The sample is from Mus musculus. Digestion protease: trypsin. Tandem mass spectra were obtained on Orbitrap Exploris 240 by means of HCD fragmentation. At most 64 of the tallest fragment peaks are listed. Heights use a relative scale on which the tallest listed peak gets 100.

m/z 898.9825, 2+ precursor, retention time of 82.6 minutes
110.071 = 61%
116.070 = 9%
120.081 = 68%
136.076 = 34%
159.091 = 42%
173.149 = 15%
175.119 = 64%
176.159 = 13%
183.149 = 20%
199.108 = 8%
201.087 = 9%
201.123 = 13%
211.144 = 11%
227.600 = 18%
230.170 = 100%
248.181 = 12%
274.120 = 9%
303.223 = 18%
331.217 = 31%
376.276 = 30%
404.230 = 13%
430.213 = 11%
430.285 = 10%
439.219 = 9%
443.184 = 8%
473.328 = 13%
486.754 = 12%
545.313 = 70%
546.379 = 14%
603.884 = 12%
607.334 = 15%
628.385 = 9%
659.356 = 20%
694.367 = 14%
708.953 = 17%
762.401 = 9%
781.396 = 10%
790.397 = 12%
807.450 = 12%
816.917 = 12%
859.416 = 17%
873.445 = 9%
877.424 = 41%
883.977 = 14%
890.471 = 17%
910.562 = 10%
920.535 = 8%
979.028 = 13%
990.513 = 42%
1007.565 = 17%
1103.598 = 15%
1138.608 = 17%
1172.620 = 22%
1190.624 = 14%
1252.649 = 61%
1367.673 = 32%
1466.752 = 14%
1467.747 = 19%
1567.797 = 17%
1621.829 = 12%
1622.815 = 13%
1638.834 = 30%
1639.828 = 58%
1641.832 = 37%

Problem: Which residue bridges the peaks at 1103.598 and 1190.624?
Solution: Observed difference: 87.026. Matching residue: serine (S). Residue mass: 87.032.

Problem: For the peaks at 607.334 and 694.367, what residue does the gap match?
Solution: Gap: 87.033 | Match: serine (S) | Residue mass: 87.032

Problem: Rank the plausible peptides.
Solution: (+229.16)-TVDNMSIISWFVR - 99%

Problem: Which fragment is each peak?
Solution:
mz,ion
230.170,intact tag
545.313,b3
120.081,imm F
175.119,y1
1252.649,y10
990.513,b7
159.091,imm W
877.424,b6
1367.673,y11
331.217,b1
1172.620,b9-H2O
659.356,b4
1467.747,y12 M+1
303.223,a1
1138.608,y9
1007.565,y8
859.416,b6-H2O
890.471,precursor-NH3^2+
1103.598,b8
607.334,y4
1466.752,y12
1190.624,b9
694.367,y5
201.123,internal-SI
404.230,y6^2+
790.397,b5
807.450,y6
430.285,b2
762.401,a5
274.120,internal-SW
920.535,y7

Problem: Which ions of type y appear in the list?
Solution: y1, y4, y5, y6, y7, y8, y9, y10, y11 and y12.

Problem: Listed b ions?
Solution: b1, b2, b3, b4, b5, b6, b7, b8 and b9.